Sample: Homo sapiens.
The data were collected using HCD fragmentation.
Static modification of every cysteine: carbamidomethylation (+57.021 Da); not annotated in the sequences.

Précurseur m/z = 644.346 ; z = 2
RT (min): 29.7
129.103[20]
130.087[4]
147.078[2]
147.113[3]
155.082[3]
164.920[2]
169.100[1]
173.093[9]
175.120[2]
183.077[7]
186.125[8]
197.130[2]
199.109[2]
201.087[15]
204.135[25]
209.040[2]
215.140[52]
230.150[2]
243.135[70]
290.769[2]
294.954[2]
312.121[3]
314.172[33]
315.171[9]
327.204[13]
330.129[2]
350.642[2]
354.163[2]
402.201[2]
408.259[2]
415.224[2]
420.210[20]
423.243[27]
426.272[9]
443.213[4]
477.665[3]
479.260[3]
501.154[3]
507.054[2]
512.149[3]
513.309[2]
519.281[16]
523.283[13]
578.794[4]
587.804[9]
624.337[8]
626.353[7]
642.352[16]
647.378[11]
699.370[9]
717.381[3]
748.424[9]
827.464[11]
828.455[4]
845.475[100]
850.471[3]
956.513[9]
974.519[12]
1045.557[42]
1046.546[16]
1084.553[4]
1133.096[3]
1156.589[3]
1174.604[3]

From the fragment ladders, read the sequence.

In neutral form, the 2+ precursor at m/z 644.346 has a mass of 1286.677 Da.

The y ladder begins at 19.018 (water plus a proton) and is read from the C-terminus:
y1 147.113: +128.095 = K
y2 204.135: +57.022 = G
y4 420.210: +216.075 = a gap consistent with D + T, or E + S
y5 519.281: +99.071 = V
y6 647.378: +128.097 = K
y7 748.424: +101.046 = T
y8 845.475: +97.051 = P
y9 974.519: +129.044 = E
y10 1045.557: +71.038 = A
y11 1174.604: +129.047 = E
Remaining mass between the last y ion and MH+: 113.08 = L/I

Starting from a proton (1.007), the b series reads from the N-terminus:
b2 243.135: +242.128 = a gap consistent with E + L/I, or K + N
b3 314.172: +71.037 = A
b4 443.213: +129.041 = E
b? 1084.553: +641.340 = a gap that this step does not resolve
Step from the last b ion to MH+ less water: 185.12 = a gap consistent with G + K

Partial sequence: LEAEPTKV<216.075>GK. L = Leu or Ile.

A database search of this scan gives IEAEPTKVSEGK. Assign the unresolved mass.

216.075 Da is SE, whose residues add up to 216.075.
Total: 1286.672 Da calculated, 1286.677 Da from the precursor.

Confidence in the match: 99%
Identified fragments:
  129.103 y1-H2O
  130.087 y1-NH3
  147.113 y1
  173.093 internal EA-CO
  183.077 internal EA-H2O
  186.125 y2-H2O
  199.109 internal PT
  201.087 internal EA
  204.135 y2
  215.140 a2
  230.150 internal TK
  243.135 b2
  312.121 internal EAE-H2O
  314.172 b3
  315.171 y3-H2O
  327.204 internal PTK
  330.129 internal EAE
  402.201 y4-H2O
  415.224 a4
  420.210 y4
  423.243 y8²⁺
  426.272 internal PTKV
  443.213 b4
  513.309 internal PTKVS
  519.281 y5
  523.283 y10²⁺
  578.794 y11-H2O²⁺
  587.804 y11²⁺
  642.352 internal PTKVSE
  647.378 y6
  748.424 y7
  827.464 y8-H2O
  828.455 y8-NH3
  845.475 y8
  850.471 b8-H2O
  956.513 y9-H2O
  974.519 y9
  1045.557 y10
  1084.553 b10
  1156.589 y11-H2O
  1174.604 y11